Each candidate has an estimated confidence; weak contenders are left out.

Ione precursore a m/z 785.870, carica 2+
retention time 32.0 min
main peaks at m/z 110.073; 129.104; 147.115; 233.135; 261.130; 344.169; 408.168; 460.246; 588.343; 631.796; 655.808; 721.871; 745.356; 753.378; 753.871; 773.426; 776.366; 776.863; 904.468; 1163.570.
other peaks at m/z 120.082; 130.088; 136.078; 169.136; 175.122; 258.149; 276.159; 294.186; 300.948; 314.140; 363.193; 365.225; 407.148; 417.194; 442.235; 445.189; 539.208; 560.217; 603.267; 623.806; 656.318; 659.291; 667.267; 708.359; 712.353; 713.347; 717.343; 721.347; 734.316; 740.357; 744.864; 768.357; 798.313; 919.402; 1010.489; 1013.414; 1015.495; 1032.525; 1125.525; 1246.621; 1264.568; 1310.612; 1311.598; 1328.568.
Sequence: M[Oxidation]LM[Oxidation]MQMGQKPSEK
Posterior probability: 99%
Theoretical neutral mass: 1569.7023 Da
Explained intensity: 69%
Bond coverage: 11 of 12
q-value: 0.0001
Measured neutral mass: 1569.725 Da
Assigned peaks: 129.104 -> y(1)-H2O, 130.088 -> y(1)-NH3, 147.115 -> y(1), 233.135 -> a(2), 258.149 -> y(2)-H2O, 261.130 -> b(2), 276.159 -> y(2), 314.140 -> PSE internal, 344.169 -> b(3)-CH4SO, 363.193 -> y(3), 407.148 -> M[Oxidation]MQ internal, 408.168 -> b(3), 442.235 -> y(4)-H2O, 445.189 -> QMGQ internal, 460.246 -> y(4), 539.208 -> b(4), 588.343 -> y(5), 603.267 -> b(5)-CH4SO, 623.806 -> y(11)-CH4SO^2+, 655.808 -> y(11)^2+, 667.267 -> b(5), 712.353 -> y(12)^2+, 734.316 -> b(6)-CH4SO, 753.871 -> prec-CH4SO^2+, 773.426 -> y(7), 776.863 -> prec-H2O^2+, 798.313 -> b(6), 904.468 -> y(8), 919.402 -> b(8)-CH4SO, 1015.495 -> y(9)-NH3, 1032.525 -> y(9), 1163.570 -> y(10), 1310.612 -> y(11)

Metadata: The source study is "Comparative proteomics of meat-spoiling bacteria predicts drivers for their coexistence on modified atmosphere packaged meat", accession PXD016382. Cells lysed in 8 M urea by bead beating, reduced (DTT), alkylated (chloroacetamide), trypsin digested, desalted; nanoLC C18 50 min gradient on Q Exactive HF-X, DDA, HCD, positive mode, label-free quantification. Sample details: material: bacterial cells; medium: meat simulation medium; time: exponential growth phase. Proteins were proteolysed with trypsin. Instrument and fragmentation method: Q Exactive HF-X, HCD.